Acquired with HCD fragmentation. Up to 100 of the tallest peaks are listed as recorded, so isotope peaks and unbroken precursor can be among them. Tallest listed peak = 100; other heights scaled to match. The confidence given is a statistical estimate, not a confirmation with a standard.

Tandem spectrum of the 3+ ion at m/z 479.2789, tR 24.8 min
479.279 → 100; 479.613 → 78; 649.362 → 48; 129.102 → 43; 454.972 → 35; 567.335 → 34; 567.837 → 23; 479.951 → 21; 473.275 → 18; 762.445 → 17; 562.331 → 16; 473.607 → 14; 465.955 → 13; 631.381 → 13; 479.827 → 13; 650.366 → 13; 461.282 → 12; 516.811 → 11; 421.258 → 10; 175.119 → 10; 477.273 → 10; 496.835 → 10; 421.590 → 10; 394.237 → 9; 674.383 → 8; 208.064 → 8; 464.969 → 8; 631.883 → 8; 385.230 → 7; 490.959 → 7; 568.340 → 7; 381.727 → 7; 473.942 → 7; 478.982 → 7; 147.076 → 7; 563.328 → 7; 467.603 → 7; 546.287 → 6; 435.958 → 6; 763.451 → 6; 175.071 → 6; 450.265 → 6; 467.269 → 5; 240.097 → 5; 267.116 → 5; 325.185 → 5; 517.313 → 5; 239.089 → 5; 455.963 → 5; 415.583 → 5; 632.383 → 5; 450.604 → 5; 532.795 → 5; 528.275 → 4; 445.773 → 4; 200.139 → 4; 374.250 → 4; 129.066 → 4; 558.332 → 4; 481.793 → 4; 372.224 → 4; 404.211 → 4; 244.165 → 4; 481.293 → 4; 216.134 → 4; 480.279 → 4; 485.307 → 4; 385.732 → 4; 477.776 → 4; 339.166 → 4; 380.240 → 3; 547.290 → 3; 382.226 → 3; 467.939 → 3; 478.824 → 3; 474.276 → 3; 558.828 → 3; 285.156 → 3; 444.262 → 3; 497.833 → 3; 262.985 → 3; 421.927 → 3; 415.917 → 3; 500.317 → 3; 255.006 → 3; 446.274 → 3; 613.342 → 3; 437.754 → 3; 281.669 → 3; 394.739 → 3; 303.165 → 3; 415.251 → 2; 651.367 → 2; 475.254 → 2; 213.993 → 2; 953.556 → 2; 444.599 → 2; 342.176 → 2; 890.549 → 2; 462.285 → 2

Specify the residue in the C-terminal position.
R, that is, arginine.

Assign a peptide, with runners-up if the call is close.
#1 SSKTAAKLSTSAKR	99%

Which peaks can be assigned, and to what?
147.076 a2 | 175.071 b2 | 175.119 y1 | 200.139 internal-AK | 216.134 internal-SK | 281.669 y5^2 | 285.156 b3-H2O | 303.165 b3 | 325.185 y6^2 | 372.224 internal-KTAA | 374.250 y3 | 381.727 y7^2 | 382.226 y7^2 13C | 385.230 b8-H2O^2 | 385.732 b8-H2O^2 13C | 394.237 b8^2 | 394.739 b8^2 13C | 404.211 b4 | 421.258 y12^3 | 421.590 y12^3 13C | 421.927 y12^3 13C2 | 437.754 b9^2 | 445.773 y8^2 | 446.274 y8^2 13C | 450.265 y13^3 | 461.282 y4 | 462.285 y4 13C | 473.275 parent-H2O^3 | 473.607 parent-H2O^3 13C | 473.942 parent-H2O^3 13C2 | 474.276 parent-H2O^3 13C3 | 475.254 b5 | 479.279 parent^3 | 479.613 parent^3 13C | 479.951 parent^3 13C2 | 481.293 y9^2 | 481.793 y9^2 13C | 516.811 y10^2 | 517.313 y10^2 13C | 528.275 b6-H2O | 546.287 b6 | 547.290 b6 13C | 558.332 y11-H2O^2 | 562.331 y5 | 567.335 y11^2 | 567.837 y11^2 13C | 568.340 y11^2 13C2 | 631.381 y12^2 | 631.883 y12^2 13C | 632.383 y12^2 13C2 | 649.362 y6 | 650.366 y6 13C | 651.367 y6 13C2 | 674.383 b7 | 762.445 y7 | 763.451 y7 13C | 890.549 y8